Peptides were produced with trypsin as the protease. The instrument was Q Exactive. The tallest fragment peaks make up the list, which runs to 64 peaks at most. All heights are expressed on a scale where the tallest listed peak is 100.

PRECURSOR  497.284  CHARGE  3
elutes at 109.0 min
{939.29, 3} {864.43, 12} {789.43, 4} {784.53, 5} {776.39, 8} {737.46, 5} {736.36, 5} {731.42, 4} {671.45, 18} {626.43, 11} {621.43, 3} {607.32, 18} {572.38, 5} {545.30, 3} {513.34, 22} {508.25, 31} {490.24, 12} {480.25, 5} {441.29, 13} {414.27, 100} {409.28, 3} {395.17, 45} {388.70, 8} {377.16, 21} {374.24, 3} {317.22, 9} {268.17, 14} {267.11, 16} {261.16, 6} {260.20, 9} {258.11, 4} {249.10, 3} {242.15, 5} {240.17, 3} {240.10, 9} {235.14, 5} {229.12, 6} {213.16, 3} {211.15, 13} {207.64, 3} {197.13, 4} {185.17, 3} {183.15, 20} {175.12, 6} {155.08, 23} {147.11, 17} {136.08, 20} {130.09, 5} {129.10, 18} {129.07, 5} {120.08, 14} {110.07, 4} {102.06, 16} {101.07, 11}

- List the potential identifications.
  EHQIVEQLVPGLK, probability 99%

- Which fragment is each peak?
  Q immonium 101.07
a1 102.06
H immonium 110.07
y1-H2O 129.10
y1-NH3 130.09
y1 147.11
internal PG 155.08
internal IV-CO 185.17
internal VP 197.13
y4 2+ 207.64
internal IV 213.16
internal VE 229.12
internal EQ-H2O 240.10
internal QI 242.15
b2-H2O 249.10
internal EQ 258.11
y2 260.20
b2 267.11
internal PGL 268.17
y3 317.22
b3-H2O 377.16
b3 395.17
y4 414.27
b8-H2O 2+ 480.25
b4-H2O 490.24
b4 508.25
y5 513.34
b5 607.32
y6 626.43
b6 736.36
y7-NH3 737.46
b7 864.43
Probably co-isolated: LPIVVVINK/2 at m/z 497.84, with b2 211.15, y2 261.16, y3 374.24, y5 572.38, b6 621.43, y6 671.45, y7 784.53